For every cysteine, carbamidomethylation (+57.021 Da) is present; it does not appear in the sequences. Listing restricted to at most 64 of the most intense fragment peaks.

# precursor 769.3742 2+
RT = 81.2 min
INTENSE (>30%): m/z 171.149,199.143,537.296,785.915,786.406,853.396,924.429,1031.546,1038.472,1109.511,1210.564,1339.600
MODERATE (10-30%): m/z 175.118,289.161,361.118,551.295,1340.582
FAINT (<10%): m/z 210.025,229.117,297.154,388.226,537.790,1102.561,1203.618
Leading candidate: VVETANAGNMYVNR (prob. 99%)
Modified residues: none | Precursor mass error: -1.1 ppm | Explained intensity: 69% | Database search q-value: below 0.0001 | Source protein: Bifunctional protein PutA (putA, Q88D80) | Position in protein: 1058-1071 | Measured neutral mass: 1536.734 Da | Order not shown by the fragments: G8-M10
Peak identities: {"171.149": "a2", "853.396": "y7", "1038.472": "y9", "199.143": "b2", "1210.564": "y11", "1109.511": "y10", "1339.600": "y12", "924.429": "y8", "289.161": "y2", "175.118": "y1", "551.295": "y4", "229.117": "int. VE", "388.226": "y3"}

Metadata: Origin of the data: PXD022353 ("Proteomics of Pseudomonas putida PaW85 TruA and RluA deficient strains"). Taxonomy: Pseudomonas putida KT2440. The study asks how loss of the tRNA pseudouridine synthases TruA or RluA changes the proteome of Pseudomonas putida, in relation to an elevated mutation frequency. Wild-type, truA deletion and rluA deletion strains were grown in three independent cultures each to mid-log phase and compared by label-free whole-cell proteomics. Proteins were subjected to digestion with trypsin. Spectra from LTQ Orbitrap XL.